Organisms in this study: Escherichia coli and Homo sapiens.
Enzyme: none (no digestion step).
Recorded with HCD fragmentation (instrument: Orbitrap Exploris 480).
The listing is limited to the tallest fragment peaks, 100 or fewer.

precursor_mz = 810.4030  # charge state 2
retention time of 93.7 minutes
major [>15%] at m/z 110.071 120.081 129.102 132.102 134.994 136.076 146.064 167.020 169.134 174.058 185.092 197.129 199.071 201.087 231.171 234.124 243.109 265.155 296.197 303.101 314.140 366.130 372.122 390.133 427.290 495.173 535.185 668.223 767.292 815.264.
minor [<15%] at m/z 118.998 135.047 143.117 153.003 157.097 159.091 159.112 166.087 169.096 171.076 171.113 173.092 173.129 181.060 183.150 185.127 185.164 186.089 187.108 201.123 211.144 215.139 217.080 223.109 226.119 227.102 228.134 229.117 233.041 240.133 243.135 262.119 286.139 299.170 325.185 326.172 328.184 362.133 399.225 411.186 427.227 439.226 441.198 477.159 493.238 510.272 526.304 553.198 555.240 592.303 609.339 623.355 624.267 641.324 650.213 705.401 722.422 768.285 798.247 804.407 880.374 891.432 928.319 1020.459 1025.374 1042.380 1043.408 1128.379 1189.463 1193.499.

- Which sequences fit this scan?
  (ac)-MESYDVIANQPVVI
Certainty: 99%

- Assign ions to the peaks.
  132.102: y1, 231.171: y2, 427.290: y4, 174.058: b1, 303.101: b2, 390.133: b3, 553.198: b4, 668.223: b5, 767.292: b6, 880.374: b7, 372.122: b3-H2O, 535.185: b4-H2O, 650.213: b5-H2O, 146.064: a1, 296.197: int. PVV, 299.170: int. IAN, 325.185: int. QPV, 366.130: int. SYD, 399.225: int. DVIA, 495.173: int. ESYD, 136.076: Imm-Y

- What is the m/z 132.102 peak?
  At m/z 132.102 the ion is y1, which denotes the last residue (I), charge 1+.

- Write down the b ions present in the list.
  b1, b2, b3, b4, b5, b6 and b7.

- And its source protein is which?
  Alpha-centractin (ACTR1A, P61163, Homo sapiens), residues 1 to 14.

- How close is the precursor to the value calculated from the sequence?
  Referenced to the computed m/z of 810.4029, the error is +0.1 ppm.